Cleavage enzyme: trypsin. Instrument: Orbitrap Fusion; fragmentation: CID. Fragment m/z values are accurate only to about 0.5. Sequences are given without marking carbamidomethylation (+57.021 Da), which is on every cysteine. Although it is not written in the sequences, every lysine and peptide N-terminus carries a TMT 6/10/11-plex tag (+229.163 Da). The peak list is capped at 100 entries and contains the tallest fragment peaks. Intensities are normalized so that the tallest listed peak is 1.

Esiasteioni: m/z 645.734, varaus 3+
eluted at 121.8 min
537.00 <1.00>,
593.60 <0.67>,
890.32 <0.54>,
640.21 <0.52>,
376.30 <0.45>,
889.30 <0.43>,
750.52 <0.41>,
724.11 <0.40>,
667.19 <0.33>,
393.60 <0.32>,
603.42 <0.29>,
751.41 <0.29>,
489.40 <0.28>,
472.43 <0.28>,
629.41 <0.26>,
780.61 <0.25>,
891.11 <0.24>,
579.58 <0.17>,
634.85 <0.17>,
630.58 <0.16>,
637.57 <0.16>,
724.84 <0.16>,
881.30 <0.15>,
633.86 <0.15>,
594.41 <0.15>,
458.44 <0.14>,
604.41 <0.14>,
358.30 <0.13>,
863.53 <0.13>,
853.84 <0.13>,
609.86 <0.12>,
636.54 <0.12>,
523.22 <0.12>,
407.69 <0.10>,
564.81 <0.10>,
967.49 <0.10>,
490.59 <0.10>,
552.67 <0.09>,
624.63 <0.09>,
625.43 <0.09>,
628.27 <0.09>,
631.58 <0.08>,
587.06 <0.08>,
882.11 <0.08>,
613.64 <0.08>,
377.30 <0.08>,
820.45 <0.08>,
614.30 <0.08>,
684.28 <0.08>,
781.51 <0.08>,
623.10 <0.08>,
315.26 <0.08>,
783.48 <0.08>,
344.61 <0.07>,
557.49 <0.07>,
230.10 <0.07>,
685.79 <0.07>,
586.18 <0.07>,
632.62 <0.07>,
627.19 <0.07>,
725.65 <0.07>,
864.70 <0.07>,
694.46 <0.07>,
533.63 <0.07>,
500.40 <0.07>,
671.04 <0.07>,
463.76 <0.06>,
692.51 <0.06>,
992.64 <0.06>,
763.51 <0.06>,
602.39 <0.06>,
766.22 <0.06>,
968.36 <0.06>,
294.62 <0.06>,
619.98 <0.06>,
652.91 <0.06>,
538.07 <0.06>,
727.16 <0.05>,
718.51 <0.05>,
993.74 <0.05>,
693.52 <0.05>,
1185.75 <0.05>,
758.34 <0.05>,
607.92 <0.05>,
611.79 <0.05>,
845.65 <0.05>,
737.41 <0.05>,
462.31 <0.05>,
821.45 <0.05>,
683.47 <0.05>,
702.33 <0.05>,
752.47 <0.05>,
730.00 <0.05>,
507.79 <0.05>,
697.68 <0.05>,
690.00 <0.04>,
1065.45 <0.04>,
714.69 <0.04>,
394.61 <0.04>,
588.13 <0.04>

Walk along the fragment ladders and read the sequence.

The precursor m/z of 645.734 at charge 3+ translates to a neutral mass of 1934.180 Da.

Here is the y series, read from the C-terminus and starting from water plus a proton (19.018):
y1 376.30: +357.28 = K(+229.16)
y2 489.40: +113.10 = L/I
y3 603.42: +114.02 = N
y4 750.52: +147.10 = F
y5 863.53: +113.01 = L/I
y6 992.64: +129.11 = E
What is left from the last y ion to MH+: 942.55 = a gap, not read here

These steps get as far as [942.55]ELFNLK, leaving the gaps open. L = Leu or Ile.

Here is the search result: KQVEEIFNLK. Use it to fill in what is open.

942.55 Da is (+229.16)-K(+229.16)QVE, whose residues add up to 942.590.
The peptide's calculated mass is 1934.181 Da.

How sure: almost certain, 99%
Annotation: y1 = 376.30, y2 = 489.40, y3 = 603.42, y4 = 750.52, y5 = 863.53, y6 = 992.64, b5^2+ = 537.00, b6 = 1185.75, b6^2+ = 593.60, b7^2+ = 667.19, b8^2+ = 724.11, b9^2+ = 780.61, y1-18 or b2^2+ = 358.30, b4^2+ or y2-17 = 472.43, y1 iso1 = 377.30, y2 iso1 = 490.59, y3 iso1 = 604.41, y5 iso1 = 864.70